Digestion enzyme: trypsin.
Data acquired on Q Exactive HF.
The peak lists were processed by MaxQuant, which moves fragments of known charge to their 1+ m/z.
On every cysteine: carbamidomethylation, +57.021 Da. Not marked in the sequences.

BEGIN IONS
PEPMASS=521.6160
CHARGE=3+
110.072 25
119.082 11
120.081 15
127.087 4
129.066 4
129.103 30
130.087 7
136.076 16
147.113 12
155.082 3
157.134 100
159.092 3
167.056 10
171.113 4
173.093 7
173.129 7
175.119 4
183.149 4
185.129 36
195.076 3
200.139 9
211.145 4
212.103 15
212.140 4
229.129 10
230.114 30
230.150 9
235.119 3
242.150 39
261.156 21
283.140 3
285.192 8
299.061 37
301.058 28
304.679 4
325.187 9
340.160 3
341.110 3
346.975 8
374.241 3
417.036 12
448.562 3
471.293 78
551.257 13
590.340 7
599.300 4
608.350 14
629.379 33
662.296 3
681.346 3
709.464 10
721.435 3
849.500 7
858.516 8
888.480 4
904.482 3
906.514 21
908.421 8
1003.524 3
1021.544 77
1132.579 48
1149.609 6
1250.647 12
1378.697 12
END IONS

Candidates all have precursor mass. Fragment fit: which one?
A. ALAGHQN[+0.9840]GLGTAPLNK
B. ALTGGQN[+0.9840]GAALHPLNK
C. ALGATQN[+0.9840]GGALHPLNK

The answer is C.

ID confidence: 99%
Marked peaks:
110.072: imm H
129.066: internal GA
129.103: y1-H2O
130.087: y1-NH3
147.113: y1
155.082: internal AT-H2O
157.134: a2
171.113: internal LG
173.093: internal AT
183.149: internal PL-CO
185.129: b2
211.145: internal PL
212.103: internal TQ-H2O
230.114: internal TQ
235.119: internal HP
242.150: b3
261.156: y2
304.679: y5^2+
325.187: internal PLN
374.241: y3
471.293: y4
608.350: y5
681.346: y14-NH3^2+
721.435: y6
849.500: y8
906.514: y9
1021.544: y10
1132.579: y11-NH3
1149.609: y11
1250.647: y12
1378.697: y14